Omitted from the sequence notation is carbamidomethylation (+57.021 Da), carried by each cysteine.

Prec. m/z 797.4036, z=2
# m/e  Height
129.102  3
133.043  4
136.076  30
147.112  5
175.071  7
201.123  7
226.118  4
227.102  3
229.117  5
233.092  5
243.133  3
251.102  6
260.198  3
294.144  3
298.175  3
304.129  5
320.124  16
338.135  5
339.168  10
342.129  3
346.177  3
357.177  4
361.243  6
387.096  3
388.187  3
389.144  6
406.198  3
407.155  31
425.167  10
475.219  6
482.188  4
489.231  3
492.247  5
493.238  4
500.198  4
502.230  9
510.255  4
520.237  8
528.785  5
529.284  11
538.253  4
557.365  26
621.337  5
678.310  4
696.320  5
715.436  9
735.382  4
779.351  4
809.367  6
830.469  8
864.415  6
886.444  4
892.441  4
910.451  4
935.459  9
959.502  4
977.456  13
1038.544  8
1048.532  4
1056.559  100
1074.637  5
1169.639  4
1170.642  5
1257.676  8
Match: SSYSLPEDGTPVTIK
Confidence: almost certain
Modified residues: none | Calculated monoisotopic mass: 1592.7934 Da | Mass error: -0.5 ppm | Intensity explained: 65% | Order taken from the database: G9-T10, P11-V12
Fragment ions:
- 129.102: y1-H2O
- 136.076: imm Y
- 147.112: y1
- 175.071: b2
- 201.123: internal SL
- 227.102: internal PE
- 233.092: internal SY-H2O
- 251.102: internal SY
- 260.198: y2
- 298.175: internal SLP
- 320.124: b3-H2O
- 338.135: b3
- 342.129: internal PED
- 361.243: y3
- 407.155: b4-H2O
- 425.167: b4
- 500.198: internal PEDGT
- 510.255: a5
- 520.237: b5-H2O
- 528.785: y10^2
- 538.253: b5
- 557.365: y5
- 715.436: y7
- 830.469: y8
- 959.502: y9
- 1038.544: y10-H2O
- 1056.559: y10
- 1169.639: y11
- 1170.642: y11 13C

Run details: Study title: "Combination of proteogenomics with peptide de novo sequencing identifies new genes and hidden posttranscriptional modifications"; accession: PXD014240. Sample species: Sordaria macrospora. Experimental condition: strain: R19027 (wild type); genotype: wild type; genome: PRJNA391581; material: mycelium; time: 7 days; medium: BMM liquid medium; method: trypsin digestion, pH 8. Digestion protease: trypsin.